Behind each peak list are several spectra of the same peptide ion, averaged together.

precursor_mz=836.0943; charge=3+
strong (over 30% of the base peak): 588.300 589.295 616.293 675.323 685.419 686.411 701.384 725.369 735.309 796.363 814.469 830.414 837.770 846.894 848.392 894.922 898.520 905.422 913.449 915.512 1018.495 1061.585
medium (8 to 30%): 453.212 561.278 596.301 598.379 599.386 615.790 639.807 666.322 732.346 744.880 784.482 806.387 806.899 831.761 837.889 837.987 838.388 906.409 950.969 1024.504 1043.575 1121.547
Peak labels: 453.212 = b9²⁺ | 588.300 = y5 | 589.295 = y5 iso1 | 615.790 = b12-H2O²⁺ | 666.322 = b13-H2O²⁺ | 675.323 = b13²⁺ | 701.384 = y6 | 732.346 = b14²⁺ | 735.309 = b7 | 744.880 = y13²⁺ | 796.363 = b15²⁺ | 814.469 = y7 | 830.414 = parent-NH3³⁺ | 837.889 = b16-H2O²⁺ | 838.388 = b16-NH3²⁺ | 846.894 = b16²⁺ | 848.392 = b8 | 894.922 = b17-NH3²⁺ | 905.422 = b9 | 915.512 = y8 | 1018.495 = b10 | 1043.575 = y9
Top candidate: HAGGPWELGLTETNQTLIQN[+0.9840]GLR
ID confidence: fairly confident
Runners-up: HAGGPWELGLTETNQTLIQ[+0.9840]NGLR [doubtful]
Matched intensity: 66% | Organism: Zea mays | Residues the ladder does not order: H1-E7, T11-T13, Q19-R23

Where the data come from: Sample from Zea mays. Spectra were acquired by CID fragmentation.